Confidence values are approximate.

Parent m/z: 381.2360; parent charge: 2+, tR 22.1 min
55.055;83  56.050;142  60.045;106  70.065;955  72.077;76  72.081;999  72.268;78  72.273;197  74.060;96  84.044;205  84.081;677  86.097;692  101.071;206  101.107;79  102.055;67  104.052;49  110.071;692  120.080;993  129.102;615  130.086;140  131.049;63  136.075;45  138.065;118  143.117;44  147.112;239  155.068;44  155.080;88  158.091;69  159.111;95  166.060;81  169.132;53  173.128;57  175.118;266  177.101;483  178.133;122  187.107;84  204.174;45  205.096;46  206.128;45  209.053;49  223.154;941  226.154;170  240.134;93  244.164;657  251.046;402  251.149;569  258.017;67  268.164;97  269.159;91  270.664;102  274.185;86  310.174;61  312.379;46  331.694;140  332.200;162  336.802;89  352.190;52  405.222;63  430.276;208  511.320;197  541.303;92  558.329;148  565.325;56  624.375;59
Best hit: HIPGLPK, 95%
Modifications: none
Formula: C36H60N10O8
Calculated monoisotopic mass: 760.4596 Da
Precursor mass error: -2.8 ppm
Matched intensity: 49%
Bonds covered: 4 of 6
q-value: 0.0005
Source protein: IrrE N-terminal-like domain-containing protein (NITMOv2_2936, A0A0K2GEG0)
Protein positions: 49-55
Species: Nitrospira moscoviensis
Measured neutral mass: 760.457 Da
Peak annotations:
m/z 70.065: P immonium
m/z 84.081: K-NH3 immonium
m/z 86.097: L/I immonium
m/z 101.107: K immonium
m/z 110.071: H immonium
m/z 129.102: y1-H2O
m/z 130.086: y1-NH3
m/z 147.112: y1
m/z 223.154: a2
m/z 226.154: y2-H2O
m/z 244.164: y2
m/z 251.149: b2
m/z 268.164: internal IPG
m/z 405.222: b4
m/z 511.320: y5

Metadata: Source organism: Nitrospira moscoviensis. Sample details: run type: fraction series; strain: M-1; genome: NZ_CP011801.1; material: cells; medium: NOB mineral salts medium with nitrite; setting: membrane bioreactor, steady state; extract: soluble protein fraction, high pH reversed-phase fractionated; fraction: high pH fraction 4. Protease: trypsin. Run on Q Exactive.